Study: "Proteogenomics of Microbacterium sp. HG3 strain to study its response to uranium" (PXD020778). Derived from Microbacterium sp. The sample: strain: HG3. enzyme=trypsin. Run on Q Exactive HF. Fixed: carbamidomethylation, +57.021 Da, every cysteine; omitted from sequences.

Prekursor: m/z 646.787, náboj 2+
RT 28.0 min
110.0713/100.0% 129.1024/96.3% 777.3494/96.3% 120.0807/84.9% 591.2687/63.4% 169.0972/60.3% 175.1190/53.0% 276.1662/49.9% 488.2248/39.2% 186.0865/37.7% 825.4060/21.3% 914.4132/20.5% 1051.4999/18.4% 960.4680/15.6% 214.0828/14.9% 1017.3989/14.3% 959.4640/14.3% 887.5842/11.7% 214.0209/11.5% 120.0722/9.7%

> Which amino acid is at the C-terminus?
Arginine, i.e. R.

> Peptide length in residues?
The peptide has 11 residues.

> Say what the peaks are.
110.0713 (H immonium); 120.0807 (F immonium); 175.1190 (y1); 214.0828 (b3-H2O); 276.1662 (y2); 591.2687 (y5); 777.3494 (y6); 914.4132 (y7); 1017.3989 (b9)

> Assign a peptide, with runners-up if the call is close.
GSSFHWGEETR (prob. 0.99)

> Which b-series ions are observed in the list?
b9.

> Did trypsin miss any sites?
No missed sites.

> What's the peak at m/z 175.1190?
m/z: 175.1190 | Ion: y1 | Description: the last residue (R), charge 1+

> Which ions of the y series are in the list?
y1, y2, y5, y6 and y7.